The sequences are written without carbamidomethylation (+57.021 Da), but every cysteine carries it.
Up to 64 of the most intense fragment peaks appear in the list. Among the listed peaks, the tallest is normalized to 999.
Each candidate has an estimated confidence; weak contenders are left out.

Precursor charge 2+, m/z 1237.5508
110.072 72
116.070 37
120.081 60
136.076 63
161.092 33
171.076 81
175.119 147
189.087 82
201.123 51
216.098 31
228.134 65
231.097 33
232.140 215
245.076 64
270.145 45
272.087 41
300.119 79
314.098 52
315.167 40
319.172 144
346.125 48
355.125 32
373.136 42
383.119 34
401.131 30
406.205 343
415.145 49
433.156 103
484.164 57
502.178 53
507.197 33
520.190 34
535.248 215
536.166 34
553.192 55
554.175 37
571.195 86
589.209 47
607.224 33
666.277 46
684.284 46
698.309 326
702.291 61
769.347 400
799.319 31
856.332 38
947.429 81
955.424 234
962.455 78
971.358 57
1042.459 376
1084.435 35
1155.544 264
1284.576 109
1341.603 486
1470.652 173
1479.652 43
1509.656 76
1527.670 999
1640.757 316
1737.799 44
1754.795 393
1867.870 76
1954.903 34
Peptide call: STEDSSLNLGEGELSWAYESSGR - 99%
Formula: C103H156N28O43
Calculated monoisotopic mass: 2473.0881 Da
Mass error: -0.4 ppm
Bond coverage: 20 of 22
Neutral mass: 2473.087 Da
Cleavage: one end was not made by the enzyme
Order not fixed by the main ion series: S1-T2, E3-D4
Fragment assignments:
110.072 72 none
116.070 37 none
120.081 60 none
136.076 63 imm. Y
161.092 33 a2
171.076 81 b2-H2O
175.119 147 y1
189.087 82 b2
201.123 51 SL internal
216.098 31 none
228.134 65 LN internal
231.097 33 TE internal
232.140 215 y2
245.076 64 ED internal
270.145 45 none
272.087 41 none
300.119 79 b3-H2O
314.098 52 none
315.167 40 SLN internal
319.172 144 y3
346.125 48 TED internal
355.125 32 none
373.136 42 GEGE internal
383.119 34 none
401.131 30 none
406.205 343 y4
415.145 49 b4-H2O
433.156 103 b4
484.164 57 none
502.178 53 b5-H2O
507.197 33 none
520.190 34 b5
535.248 215 y5
536.166 34 none
553.192 55 none
554.175 37 none
571.195 86 none
589.209 47 b6-H2O
607.224 33 b6
666.277 46 none
684.284 46 none
698.309 326 y6
702.291 61 b7-H2O
769.347 400 y7
799.319 31 none
856.332 38 none
947.429 81 b9
955.424 234 y8
962.455 78 none
971.358 57 none
1042.459 376 y9
1084.435 35 none
1155.544 264 y10
1284.576 109 y11
1341.603 486 y12
1470.652 173 y13
1479.652 43 none
1509.656 76 y14-H2O
1527.670 999 y14
1640.757 316 y15
1737.799 44 none
1754.795 393 y16
1867.870 76 y17
1954.903 34 y18

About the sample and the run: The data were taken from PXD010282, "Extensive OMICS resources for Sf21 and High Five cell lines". Species listed for the study: Spodoptera frugiperda and Trichoplusia ni. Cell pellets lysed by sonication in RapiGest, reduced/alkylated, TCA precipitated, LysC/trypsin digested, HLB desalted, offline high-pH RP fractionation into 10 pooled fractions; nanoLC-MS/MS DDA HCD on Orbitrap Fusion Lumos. Sample details: strain: Sf21; material: cells; extract: tryptic peptides, high pH reversed-phase prefractionated; method: MaxQuant Andromeda peak list, HCD FTMS. Proteins were cut into peptides with trypsin. Note that fragments of known charge are reported as if singly charged.